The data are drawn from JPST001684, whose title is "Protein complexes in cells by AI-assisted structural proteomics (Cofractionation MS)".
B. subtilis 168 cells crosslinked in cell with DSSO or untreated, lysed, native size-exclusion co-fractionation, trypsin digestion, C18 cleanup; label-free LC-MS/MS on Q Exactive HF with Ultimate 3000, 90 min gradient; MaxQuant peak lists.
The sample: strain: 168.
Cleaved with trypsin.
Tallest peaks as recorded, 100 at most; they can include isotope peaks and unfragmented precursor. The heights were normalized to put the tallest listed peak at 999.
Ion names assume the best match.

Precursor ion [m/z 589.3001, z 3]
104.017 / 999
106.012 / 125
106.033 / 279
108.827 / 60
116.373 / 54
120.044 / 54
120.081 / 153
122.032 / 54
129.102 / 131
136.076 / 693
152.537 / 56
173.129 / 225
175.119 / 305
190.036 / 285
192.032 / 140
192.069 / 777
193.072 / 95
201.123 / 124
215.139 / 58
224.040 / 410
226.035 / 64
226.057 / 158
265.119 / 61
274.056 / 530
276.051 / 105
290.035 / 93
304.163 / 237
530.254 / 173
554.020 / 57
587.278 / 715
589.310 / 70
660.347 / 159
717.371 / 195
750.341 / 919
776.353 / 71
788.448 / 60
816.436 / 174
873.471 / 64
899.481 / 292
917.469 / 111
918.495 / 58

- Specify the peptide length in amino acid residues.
  The peptide is 15 residues long.

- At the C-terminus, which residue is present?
  Arginine, R.

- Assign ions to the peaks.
  imm. F 120.081
imm. Y 136.076
internal VT-CO 173.129
y1 175.119
internal VT 201.123
y2 304.163
y4 530.254
y5 587.278
b5 660.347
b6 717.371
y6 750.341
b7 816.436
b8-H2O 899.481

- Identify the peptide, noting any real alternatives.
  FRQLDGVTVYGPEER
Assignment confidence: 99%
Lower-ranked matches: none